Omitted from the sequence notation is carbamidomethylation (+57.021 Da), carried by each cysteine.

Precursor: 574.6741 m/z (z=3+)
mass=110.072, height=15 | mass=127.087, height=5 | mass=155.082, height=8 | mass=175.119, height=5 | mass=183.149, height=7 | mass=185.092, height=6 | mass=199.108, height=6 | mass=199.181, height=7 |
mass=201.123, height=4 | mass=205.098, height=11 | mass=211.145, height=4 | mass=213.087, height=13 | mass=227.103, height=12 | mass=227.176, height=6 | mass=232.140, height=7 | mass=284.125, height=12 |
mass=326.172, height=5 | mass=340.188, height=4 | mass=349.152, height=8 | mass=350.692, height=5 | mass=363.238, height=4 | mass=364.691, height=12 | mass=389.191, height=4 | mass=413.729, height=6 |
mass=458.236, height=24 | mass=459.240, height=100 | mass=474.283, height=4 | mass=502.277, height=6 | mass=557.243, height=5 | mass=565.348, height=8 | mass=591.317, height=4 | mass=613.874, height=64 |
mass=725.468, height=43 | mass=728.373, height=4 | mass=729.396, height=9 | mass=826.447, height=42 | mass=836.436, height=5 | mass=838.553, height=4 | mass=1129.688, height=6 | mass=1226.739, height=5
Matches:
  VGPELPPGHIPIQVIR, probable
Molecular formula: C80H132N22O20
Calculated mass: 1720.9988 Da
Error: +1.0 ppm
Backbone bonds with an ion: 5 of 15
Taxon: Homo sapiens
Precursor neutral mass: 1721.000 Da
Specificity: one end was not made by the enzyme
Order not fixed by the main ion series: V1-L5, P7-H9, P11-I15
Explained peaks: 613.87 -> y11 2+, 725.47 -> y6, 110.07 -> immonium H, 284.13 -> int. GPE, 729.40 -> b8-H2O, 565.35 -> y10 2+, 1129.69 -> y10, 502.28 -> int. PPGHI, 175.12 -> y1, 1226.74 -> y11, 340.19 -> int. PEL, 838.55 -> y7, 389.19 -> int. PPGH, 591.32 -> int. PELPPG, 363.24 -> y6 2+

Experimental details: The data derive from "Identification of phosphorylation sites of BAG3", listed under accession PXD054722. Organism: Homo sapiens. Anti-FLAG immunoprecipitation of BAG3-FLAG, SDS-PAGE, band excision, in-gel trypsin digestion; EASY-nLC 1000 nanoLC, homemade C18 column, Q Exactive Plus DDA (top 20), phospho-S/T/Y search in Proteome Discoverer 2.4. Digestion enzyme: trypsin. Ion dissociation was performed by HCD.